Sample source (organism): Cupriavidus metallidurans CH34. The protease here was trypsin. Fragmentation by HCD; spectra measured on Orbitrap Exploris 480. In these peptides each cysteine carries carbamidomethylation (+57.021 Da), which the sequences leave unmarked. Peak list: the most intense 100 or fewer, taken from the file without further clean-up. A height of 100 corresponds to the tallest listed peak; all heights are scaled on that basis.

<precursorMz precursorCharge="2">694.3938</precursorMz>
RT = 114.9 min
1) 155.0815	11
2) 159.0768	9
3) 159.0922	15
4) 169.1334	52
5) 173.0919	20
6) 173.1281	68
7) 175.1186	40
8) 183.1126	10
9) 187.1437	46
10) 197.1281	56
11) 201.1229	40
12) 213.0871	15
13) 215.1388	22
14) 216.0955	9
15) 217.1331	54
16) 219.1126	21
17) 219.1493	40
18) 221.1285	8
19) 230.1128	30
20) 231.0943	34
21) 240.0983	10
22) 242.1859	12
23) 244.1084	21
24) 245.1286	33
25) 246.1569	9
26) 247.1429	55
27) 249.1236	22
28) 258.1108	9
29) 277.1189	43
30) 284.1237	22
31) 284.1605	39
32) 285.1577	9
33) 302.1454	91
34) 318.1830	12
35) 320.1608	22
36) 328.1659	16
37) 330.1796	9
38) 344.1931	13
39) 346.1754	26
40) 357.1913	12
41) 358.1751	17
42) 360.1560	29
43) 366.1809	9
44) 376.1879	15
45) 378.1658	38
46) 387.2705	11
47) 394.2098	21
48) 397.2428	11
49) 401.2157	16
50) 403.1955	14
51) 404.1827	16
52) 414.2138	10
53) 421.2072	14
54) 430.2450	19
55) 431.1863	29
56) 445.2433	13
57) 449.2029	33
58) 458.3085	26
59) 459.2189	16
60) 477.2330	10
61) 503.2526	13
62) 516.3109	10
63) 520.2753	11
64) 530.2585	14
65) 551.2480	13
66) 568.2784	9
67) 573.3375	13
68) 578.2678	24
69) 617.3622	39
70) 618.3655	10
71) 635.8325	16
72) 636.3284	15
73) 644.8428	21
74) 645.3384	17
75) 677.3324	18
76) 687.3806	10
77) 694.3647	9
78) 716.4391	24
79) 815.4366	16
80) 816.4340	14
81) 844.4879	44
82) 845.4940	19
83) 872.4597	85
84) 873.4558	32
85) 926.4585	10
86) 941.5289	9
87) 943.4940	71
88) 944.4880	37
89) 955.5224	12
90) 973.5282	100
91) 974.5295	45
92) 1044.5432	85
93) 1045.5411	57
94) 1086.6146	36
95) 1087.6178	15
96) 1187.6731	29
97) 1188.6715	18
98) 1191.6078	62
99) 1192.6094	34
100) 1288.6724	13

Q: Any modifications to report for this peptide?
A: No reportable modification.

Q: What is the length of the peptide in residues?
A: 12 residues in total.

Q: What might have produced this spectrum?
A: {"SLTIEQVTEVLR": "confident, 99%"}

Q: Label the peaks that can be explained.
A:
- a2, 173.1281
- y1, 175.1186
- b2-H2O, 183.1126
- b2, 201.1229
- b3-H2O, 284.1605
- y3, 387.2705
- b4-H2O, 397.2428
- y4, 516.3109
- y5, 617.3622
- y5 iso1, 618.3655
- y7, 844.4879
- y7 iso1, 845.4940
- b8, 872.4597
- b8 iso1, 873.4558
- y8-H2O, 955.5224
- y8, 973.5282
- y8 iso1, 974.5295
- y9, 1086.6146
- y9 iso1, 1087.6178
- y10, 1187.6731
- y10 iso1, 1188.6715

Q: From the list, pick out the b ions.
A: b2 and b8.